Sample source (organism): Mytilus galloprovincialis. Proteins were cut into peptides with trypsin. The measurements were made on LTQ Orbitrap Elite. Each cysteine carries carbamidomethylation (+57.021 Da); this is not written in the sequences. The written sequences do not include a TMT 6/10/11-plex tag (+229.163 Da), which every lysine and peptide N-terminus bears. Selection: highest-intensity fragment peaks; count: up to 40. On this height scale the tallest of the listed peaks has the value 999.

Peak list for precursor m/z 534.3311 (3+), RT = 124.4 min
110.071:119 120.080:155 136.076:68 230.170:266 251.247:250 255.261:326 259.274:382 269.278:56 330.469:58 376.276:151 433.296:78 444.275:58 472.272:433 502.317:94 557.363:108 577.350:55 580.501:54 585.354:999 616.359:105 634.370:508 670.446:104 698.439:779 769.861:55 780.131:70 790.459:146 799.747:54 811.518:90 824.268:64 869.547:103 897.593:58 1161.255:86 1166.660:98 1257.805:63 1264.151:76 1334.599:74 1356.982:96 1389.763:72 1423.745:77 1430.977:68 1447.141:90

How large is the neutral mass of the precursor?
The value is 1599.971 Da, the product of (m/z − 1.00728) and 3.

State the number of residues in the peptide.
Number of residues: 13.

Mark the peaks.
376.276 = y1, 433.296 = y2, 577.350 = y4, 634.370 = y5, 790.459 = y7, 472.272 = b3, 585.354 = b4, 698.439 = b5, 811.518 = b6, 502.317 = y3-H2O, 616.359 = y5-H2O, 444.275 = a3, 557.363 = a4, 670.446 = a5, 230.170 = cleaved tag

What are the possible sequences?
GNALLIGVGGSGK
ID confidence: high
Close rivals: -

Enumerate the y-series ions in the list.
y1, y2, y4, y5 and y7.

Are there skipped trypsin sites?
Missed sites: 0.

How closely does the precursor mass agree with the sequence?
Theoretical m/z = 534.3311, thus error = +0.1 ppm.